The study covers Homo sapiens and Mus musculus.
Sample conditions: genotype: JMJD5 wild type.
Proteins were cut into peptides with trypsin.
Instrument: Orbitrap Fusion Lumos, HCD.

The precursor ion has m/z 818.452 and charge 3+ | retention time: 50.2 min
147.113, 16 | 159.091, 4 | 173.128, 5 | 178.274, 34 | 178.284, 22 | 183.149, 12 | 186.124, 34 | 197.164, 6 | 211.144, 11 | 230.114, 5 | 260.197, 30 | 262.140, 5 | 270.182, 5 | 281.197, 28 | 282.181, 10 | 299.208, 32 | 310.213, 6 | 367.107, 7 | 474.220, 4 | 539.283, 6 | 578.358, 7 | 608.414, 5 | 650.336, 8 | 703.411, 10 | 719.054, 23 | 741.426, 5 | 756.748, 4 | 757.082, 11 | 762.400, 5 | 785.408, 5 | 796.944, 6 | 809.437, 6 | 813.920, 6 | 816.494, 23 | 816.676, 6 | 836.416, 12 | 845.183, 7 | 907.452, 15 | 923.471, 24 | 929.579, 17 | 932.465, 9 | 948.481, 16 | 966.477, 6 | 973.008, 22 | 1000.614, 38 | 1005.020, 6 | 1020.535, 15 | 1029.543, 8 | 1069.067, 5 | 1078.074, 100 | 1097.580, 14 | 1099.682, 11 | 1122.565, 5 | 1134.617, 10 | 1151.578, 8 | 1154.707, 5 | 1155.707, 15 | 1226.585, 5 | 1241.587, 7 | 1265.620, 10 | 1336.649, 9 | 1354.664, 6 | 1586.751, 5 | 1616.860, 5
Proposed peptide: GKLPIVNDC(cam)DELVAIIARTDLK
How sure: 99%
Competing matches: none
Chemical formula: C107H185N29O34S
Matched intensity: 67%
Bond coverage: 14 of 21
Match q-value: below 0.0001
Protein match: Inosine-5'-monophosphate dehydrogenase 1 (IMPDH1, P20839)
Position in protein: 207-228
Order taken from the database: G1-K2, N7-D8, C9-E11, A17-D20
Fragment assignments:
ion	m/z
y1+	147.113
int. LP-CO	183.149
b2+	186.124
int. LP	211.144
y2+	260.197
b3-H2O+	281.197
b3-NH3+	282.181
b3+	299.208
int. PIV	310.213
int. PIVND	539.283
b6+	608.414
y6+	703.411
y19+++	719.054
y20+++	756.748
y20+++ isotope	757.082
y7+	816.494
y16++	923.471
y8+	929.579
y17++	973.008
y9+	1000.614
y18-H2O++	1020.535
y18++	1029.543
y19-H2O++	1069.067
y19++	1078.074
b20++	1097.580
y10+	1099.682
y20++	1134.617
b11+	1241.587
b12-H2O+	1336.649
b12+	1354.664
y14+	1616.860